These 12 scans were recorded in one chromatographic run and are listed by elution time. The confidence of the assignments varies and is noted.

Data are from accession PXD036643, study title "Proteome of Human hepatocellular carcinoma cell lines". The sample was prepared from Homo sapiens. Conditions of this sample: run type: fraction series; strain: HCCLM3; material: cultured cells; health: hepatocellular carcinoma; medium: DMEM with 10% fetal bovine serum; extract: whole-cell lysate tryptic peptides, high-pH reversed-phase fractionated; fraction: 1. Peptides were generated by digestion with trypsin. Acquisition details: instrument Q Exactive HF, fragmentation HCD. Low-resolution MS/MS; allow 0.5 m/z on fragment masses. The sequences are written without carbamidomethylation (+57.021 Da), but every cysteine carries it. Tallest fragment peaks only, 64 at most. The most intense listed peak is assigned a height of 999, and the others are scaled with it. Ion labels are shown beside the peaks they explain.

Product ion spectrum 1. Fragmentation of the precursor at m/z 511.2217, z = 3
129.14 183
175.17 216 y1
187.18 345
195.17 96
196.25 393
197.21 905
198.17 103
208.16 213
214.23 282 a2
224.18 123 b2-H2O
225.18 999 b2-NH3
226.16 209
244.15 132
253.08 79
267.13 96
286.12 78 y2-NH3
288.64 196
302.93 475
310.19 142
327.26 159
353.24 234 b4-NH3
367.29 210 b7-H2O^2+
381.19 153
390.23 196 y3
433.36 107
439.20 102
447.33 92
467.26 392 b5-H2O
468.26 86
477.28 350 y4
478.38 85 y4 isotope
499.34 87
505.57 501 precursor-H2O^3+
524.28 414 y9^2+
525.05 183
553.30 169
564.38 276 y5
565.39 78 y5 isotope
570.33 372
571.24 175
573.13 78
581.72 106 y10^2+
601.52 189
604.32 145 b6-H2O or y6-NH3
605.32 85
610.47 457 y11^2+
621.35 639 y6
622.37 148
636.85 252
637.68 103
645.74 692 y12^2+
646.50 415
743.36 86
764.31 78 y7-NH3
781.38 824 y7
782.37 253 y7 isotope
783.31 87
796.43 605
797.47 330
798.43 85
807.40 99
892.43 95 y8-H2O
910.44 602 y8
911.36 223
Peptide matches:
1. QLAGDHECGSSSQR: 0.99
Modified residues: only the fixed ones
Formula: C58H94N22O25S
Calculated monoisotopic mass: 1530.6481 Da
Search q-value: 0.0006
Observed mass: 1530.643 Da

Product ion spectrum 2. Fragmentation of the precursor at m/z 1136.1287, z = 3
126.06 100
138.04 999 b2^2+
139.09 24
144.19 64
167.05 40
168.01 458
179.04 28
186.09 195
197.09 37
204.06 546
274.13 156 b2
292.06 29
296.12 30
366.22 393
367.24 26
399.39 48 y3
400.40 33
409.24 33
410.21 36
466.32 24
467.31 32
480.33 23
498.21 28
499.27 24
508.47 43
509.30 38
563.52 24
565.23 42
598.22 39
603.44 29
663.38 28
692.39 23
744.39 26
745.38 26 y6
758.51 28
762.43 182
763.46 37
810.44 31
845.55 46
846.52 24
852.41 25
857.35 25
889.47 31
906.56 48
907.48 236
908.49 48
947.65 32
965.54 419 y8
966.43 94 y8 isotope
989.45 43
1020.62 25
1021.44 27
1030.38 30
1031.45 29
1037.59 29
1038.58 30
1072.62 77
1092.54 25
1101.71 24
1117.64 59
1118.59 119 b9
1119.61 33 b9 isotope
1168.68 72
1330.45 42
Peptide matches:
1. CLTCEPGWNGTKCDQPCATGFYGEGCSHR with an M+1 precursor: 0.20
2. VSCHTTCYRPACVISTCPRPVCCASSCC: 0.15
Observed mass: 3405.364 Da (M+1 peak)

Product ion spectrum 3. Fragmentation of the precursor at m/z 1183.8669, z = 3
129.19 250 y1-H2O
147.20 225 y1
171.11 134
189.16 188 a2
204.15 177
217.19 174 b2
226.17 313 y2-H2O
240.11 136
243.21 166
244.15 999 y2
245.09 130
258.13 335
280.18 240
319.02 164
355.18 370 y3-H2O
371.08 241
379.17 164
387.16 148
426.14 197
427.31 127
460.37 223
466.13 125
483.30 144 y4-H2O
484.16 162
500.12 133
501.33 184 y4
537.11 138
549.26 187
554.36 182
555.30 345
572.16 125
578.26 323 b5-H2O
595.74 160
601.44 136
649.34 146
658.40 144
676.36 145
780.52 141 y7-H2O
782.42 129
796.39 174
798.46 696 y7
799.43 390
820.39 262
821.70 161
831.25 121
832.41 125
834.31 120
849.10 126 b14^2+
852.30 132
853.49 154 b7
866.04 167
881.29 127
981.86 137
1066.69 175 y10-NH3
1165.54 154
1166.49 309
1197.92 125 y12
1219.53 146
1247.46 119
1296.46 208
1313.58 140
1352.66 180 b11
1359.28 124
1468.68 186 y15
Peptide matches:
1. SENENQEQIEESKEQQEPSSGGSVVPTVQEPK plus a sodium ion in place of a proton (+21.982 Da), site not determined: 0.40
Observed mass: 3548.579 Da

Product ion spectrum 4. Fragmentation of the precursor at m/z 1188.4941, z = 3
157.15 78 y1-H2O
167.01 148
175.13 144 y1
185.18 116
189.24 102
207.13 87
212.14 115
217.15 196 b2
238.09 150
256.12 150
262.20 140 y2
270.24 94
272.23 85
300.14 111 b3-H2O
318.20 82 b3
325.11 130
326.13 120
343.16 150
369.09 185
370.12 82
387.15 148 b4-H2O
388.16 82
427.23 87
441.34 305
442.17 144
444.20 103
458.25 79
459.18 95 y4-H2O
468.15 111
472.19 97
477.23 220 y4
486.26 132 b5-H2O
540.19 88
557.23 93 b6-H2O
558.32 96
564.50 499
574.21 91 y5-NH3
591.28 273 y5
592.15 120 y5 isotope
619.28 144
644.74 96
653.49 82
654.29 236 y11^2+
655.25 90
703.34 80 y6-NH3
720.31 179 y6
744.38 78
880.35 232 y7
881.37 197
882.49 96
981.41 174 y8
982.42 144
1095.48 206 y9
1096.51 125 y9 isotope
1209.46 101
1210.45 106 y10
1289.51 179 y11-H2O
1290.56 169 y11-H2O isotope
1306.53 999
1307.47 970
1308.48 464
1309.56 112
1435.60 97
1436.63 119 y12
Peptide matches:
1. SETSVANGSQSESSVSTPSASFEPN[Deamidated]NTCENSQSR: 0.30
2. SETSVAN[Deamidated]GSQSESSVSTPSASFEPNNTCENSQSR: 0.30
3. SETSVANGSQSESSVSTPSASFEPNN[Deamidated]TCENSQSR: 0.25
Observed mass: 3562.460 Da

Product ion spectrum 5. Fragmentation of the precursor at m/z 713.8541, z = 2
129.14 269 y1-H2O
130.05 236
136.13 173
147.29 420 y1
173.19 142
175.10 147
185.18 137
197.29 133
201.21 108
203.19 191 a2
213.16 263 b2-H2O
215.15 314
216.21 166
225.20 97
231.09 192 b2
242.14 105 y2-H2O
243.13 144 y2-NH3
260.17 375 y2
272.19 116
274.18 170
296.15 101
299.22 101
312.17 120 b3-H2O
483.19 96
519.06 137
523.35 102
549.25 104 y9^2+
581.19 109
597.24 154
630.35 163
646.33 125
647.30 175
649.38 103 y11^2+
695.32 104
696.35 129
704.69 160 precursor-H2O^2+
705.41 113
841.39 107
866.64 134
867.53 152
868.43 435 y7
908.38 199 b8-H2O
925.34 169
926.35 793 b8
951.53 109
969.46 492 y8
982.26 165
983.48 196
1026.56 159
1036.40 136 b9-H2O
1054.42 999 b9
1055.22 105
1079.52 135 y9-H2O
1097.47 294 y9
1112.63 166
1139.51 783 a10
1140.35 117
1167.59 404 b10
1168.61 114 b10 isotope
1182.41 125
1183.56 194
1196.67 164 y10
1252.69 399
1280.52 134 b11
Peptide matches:
1. ETVQTTEDQILK, carrying a sodium ion in place of a proton (+21.982 Da) at an undetermined site: 0.90
Observed mass: 1425.694 Da

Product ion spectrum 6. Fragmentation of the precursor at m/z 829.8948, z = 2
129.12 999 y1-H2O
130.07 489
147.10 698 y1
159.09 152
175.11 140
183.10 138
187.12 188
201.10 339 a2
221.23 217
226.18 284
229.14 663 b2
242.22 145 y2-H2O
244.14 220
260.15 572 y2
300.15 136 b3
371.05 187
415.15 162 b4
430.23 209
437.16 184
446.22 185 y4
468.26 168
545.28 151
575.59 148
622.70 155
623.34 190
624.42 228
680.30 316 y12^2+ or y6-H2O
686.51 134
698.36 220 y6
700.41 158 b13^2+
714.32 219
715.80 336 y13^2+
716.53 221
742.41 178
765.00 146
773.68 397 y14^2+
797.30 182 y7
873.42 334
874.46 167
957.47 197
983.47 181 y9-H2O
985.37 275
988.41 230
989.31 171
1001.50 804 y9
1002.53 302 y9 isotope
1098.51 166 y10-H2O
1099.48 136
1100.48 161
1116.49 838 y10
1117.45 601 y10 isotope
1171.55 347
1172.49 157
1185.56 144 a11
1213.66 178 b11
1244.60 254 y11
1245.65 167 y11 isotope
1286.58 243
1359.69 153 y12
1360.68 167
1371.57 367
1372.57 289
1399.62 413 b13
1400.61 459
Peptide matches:
1. IDADKDGFVTEGELK with a sodium ion in place of a proton (+21.982 Da); the site is not settled: 0.90
Observed mass: 1657.775 Da

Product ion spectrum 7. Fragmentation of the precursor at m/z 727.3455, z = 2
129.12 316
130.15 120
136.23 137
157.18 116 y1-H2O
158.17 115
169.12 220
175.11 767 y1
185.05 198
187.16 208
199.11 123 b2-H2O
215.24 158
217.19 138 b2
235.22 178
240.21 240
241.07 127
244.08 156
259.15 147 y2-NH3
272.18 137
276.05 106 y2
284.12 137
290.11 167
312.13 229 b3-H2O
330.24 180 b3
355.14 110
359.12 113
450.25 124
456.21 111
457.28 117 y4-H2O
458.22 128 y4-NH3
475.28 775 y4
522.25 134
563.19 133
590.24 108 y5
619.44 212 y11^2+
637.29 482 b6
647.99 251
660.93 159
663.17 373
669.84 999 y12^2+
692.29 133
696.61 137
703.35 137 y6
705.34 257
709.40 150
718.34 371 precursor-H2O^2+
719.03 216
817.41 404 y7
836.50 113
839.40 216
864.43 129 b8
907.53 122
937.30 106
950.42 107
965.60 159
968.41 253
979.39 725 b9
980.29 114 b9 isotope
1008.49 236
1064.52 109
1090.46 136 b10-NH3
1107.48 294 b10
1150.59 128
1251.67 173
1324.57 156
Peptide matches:
1. DTLVADNLDQATR and a sodium ion in place of a proton (+21.982 Da), position not fixed by the fragments: 0.90
Observed mass: 1452.676 Da

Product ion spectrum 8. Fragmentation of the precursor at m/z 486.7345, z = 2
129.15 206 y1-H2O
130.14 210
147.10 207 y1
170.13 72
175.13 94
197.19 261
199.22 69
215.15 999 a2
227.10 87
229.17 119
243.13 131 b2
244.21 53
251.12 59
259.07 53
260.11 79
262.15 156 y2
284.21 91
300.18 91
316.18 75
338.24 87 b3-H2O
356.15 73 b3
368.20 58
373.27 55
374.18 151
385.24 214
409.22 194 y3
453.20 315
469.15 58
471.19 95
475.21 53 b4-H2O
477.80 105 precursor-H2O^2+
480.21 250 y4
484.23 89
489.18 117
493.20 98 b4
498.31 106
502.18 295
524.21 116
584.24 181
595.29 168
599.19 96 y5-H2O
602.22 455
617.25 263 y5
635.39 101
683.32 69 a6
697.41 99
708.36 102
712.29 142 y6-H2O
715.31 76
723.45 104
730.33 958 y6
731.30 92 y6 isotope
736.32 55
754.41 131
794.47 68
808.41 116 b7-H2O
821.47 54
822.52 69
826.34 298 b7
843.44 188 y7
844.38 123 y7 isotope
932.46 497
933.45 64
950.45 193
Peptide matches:
1. EILDAFDK with a sodium ion in place of a proton (+21.982 Da); the site is not settled: 0.90
Observed mass: 971.454 Da

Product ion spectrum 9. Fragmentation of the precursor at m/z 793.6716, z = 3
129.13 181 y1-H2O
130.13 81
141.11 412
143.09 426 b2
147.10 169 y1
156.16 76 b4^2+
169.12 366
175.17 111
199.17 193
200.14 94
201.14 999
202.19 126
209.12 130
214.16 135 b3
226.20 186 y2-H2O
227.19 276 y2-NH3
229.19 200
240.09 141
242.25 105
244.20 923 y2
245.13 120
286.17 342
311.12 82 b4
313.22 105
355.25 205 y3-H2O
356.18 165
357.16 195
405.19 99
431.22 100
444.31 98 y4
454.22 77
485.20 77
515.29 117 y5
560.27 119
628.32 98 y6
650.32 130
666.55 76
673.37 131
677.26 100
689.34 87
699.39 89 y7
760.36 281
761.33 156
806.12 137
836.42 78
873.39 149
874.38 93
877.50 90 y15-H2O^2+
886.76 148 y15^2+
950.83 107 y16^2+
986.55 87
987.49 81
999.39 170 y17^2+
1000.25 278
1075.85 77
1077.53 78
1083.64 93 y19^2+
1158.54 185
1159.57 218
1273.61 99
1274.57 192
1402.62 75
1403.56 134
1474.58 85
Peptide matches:
1. AAAPAPEEEMDECEQALAAEPK + a sodium ion in place of a proton (+21.982 Da) (site open): 0.90
Observed mass: 2377.993 Da

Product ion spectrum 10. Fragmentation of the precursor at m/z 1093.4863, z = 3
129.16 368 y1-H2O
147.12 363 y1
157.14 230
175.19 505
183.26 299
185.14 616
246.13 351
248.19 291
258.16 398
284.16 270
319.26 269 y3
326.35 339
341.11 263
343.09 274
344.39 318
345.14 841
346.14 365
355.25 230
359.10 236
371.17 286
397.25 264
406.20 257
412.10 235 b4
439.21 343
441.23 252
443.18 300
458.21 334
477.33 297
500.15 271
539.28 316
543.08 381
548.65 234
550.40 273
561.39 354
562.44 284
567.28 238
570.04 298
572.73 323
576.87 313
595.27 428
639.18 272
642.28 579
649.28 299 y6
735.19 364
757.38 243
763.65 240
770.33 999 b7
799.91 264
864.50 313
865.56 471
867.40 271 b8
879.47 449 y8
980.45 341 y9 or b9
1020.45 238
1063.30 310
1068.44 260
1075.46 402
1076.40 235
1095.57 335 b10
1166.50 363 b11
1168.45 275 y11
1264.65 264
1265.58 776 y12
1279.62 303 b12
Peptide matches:
1. KPADDQDPIDALSGDLDSCPSTTETSQN[Deamidated]TAK: 0.85
2. KPADDQDPIDALSGDLDSCPSTTETSQ[Deamidated]NTAK: 0.10
Modified residues: deamidation on N28
Formula: C132H212N36O59S
Calculated monoisotopic mass: 3277.4416 Da
Observed mass: 3277.437 Da

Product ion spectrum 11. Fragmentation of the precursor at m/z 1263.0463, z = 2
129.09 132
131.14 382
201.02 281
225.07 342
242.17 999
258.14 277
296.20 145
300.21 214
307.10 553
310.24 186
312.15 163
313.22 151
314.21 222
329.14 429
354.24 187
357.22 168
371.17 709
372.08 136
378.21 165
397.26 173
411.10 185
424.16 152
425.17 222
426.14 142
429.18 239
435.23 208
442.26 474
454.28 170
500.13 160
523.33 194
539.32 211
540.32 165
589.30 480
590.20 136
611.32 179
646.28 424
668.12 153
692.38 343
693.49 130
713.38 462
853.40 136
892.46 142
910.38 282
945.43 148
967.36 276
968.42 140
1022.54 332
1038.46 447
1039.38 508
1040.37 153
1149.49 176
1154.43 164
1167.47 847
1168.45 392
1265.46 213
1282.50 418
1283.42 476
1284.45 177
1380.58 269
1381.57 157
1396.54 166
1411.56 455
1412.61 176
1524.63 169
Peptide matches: not identified
Observed mass: 2524.078 Da

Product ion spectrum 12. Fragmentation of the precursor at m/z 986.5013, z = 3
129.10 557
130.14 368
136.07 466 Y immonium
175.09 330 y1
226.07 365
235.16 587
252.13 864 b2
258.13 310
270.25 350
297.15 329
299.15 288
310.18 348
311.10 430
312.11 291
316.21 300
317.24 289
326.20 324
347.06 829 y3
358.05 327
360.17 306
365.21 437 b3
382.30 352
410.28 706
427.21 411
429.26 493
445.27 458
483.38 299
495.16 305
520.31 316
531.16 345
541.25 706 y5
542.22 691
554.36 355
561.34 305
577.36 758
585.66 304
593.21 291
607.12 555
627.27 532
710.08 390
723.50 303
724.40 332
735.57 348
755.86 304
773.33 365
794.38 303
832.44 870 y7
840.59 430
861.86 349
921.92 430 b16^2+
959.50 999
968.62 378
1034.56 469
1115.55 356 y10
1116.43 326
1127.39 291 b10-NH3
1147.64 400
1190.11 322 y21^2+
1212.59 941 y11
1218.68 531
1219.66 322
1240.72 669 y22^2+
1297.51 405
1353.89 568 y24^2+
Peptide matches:
1. HNLITEMVALNPDFKPPADYKPPATR plus a sodium ion in place of a proton (+21.982 Da), site not determined: 0.40
Observed mass: 2956.482 Da